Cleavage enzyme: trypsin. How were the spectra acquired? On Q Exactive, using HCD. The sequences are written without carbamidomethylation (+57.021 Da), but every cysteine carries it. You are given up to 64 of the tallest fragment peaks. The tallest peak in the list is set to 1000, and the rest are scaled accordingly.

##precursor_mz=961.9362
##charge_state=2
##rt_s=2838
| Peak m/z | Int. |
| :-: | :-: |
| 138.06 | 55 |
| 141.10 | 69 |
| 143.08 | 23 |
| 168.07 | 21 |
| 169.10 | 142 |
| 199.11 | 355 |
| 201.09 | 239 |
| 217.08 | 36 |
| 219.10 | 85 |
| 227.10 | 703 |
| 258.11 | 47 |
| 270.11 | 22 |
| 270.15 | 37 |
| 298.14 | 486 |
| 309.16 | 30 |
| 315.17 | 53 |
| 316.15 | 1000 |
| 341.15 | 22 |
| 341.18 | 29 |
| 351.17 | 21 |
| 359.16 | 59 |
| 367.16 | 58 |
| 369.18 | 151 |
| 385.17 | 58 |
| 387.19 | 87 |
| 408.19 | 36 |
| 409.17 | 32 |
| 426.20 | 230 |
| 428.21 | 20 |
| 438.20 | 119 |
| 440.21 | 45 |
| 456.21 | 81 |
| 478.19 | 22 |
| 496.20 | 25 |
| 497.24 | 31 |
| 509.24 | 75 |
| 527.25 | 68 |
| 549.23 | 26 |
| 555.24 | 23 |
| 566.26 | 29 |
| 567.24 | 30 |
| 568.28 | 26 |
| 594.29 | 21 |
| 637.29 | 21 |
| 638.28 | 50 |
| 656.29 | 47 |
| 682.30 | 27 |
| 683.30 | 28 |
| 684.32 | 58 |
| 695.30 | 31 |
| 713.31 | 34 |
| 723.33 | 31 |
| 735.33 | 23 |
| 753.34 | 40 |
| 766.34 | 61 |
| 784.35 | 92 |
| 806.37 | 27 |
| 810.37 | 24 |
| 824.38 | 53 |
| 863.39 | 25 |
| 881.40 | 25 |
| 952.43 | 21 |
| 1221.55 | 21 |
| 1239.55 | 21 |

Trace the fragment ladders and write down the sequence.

With a charge of 2+, the precursor at m/z 961.9362 amounts to 1921.858 Da as a neutral molecule.

y ions in order from the C-terminus, measured from water plus a proton (19.018):
y2 219.10: +200.08 = possibly A + E
y3 316.15: +97.05 = P
y4 387.19: +71.04 = A
y? 684.32: +297.13 = unidentified residues
Step from the last y ion to MH+: 1238.55 = unidentified residues

b ladder, starting at 1.007 for a proton, read from the N-terminus:
b2 143.08: +142.07 = possibly A + A
b3 258.11: +115.03 = D
b4 359.16: +101.05 = T
b5 456.21: +97.05 = P
b6 527.25: +71.04 = A
b7 656.29: +129.04 = E
b8 784.35: +128.06 = Q
b9 881.40: +97.05 = P
b10 952.43: +71.03 = A
b? 1239.55: +287.12 = possibly T + W

Reading, N- to C-terminus: [142.07 Da]DTPAEQPA[287.12 Da][297.13 Da]AP[200.08 Da] (unresolved stretches are given as masses).

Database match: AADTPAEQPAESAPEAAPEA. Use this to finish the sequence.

Gap 142.07 -> AA (142.074)
Gap 287.12 -> ESA (287.112)
Gap 297.13 -> PEA (297.132)
Gap 200.08 -> EA (200.080)
The whole peptide comes to 1921.854 Da, against 1921.858 measured.

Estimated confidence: 99%
Ions assigned:
219.10	y2+
316.15	y3+
387.19	y4+
684.32	y7+
143.08	b2+
258.11	b3+
359.16	b4+
456.21	b5+
527.25	b6+
656.29	b7+
784.35	b8+
881.40	b9+
952.43	b10+
1239.55	b13+
201.09	y2-H2O+
298.14	y3-H2O+
369.18	y4-H2O+
440.21	y5-H2O+
824.38	y9-H2O+
341.15	b4-H2O+
438.20	b5-H2O+
509.24	b6-H2O+
638.28	b7-H2O+
766.34	b8-H2O+
863.39	b9-H2O+
1221.55	b13-H2O+
428.21	a5+
141.10	int. PA-CO
169.10	int. PA
199.11	int. TP
217.08	int. DT
227.10	int. PE
270.15	int. TPA
385.17	int. ADTP
426.20	int. PAEQ
594.29	int. PAEQPA